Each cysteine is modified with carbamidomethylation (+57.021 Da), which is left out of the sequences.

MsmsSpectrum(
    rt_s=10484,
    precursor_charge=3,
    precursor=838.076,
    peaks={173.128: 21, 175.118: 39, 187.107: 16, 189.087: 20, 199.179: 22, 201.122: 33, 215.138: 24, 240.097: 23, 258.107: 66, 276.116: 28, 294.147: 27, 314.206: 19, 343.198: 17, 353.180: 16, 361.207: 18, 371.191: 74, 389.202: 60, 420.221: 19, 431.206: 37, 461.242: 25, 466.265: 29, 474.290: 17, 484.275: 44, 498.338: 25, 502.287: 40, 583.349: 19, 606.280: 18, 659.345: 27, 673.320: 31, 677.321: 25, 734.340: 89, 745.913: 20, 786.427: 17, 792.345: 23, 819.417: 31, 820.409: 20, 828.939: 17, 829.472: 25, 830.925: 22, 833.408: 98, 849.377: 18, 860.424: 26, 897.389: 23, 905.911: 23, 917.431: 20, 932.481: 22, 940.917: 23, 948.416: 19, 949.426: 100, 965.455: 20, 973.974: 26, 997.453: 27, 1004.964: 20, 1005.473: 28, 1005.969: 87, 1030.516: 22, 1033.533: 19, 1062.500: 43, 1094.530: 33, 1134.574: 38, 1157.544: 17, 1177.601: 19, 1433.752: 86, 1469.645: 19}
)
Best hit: TSSLIISNLNNTCSFTNTIHM(ox)K
Est. probability: 99%
Other possibilities: -
Modified residues: oxidation on M21
Molecular formula: C105H174N30O37S2
Cleavages seen: 12 of 21
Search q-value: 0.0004
Order taken from the database: T1-S2, N8-L9, N11-C13, S14-F15, T16-I19, M21-K22
Marked peaks:
ion	m/z
y16++	949.426
y17++	1005.969
b4-H2O+	371.191
b3-H2O+	258.107
b4+	389.202
b5-H2O+	484.275
y18++	1062.500
b5+	502.287
y3+	431.206
y9+	1094.530
internal SL	201.122
b3+	276.116
y2+	294.147
y17-NH3++	997.453
y17-CH4SO++	973.974
y7+	860.424
internal TI	215.138
y16-NH3++	940.917
y13++	792.345
y15-NH3++	897.389
y15++	905.911
y18-CH4SO++	1030.516
internal SL-CO	173.128
b2+	189.087
y16-CH4SO++	917.431
internal SLI	314.206
y12+	1469.645
a4+	361.207
a5+	474.290

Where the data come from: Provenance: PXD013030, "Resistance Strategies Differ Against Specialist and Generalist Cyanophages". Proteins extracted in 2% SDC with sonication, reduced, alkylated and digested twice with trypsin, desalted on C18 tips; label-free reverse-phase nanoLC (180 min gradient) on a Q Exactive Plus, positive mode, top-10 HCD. The sample: organism: Synechococcus; treatment: cyanophage infection. The digest was prepared with trypsin. Fragmentation was carried out by HCD.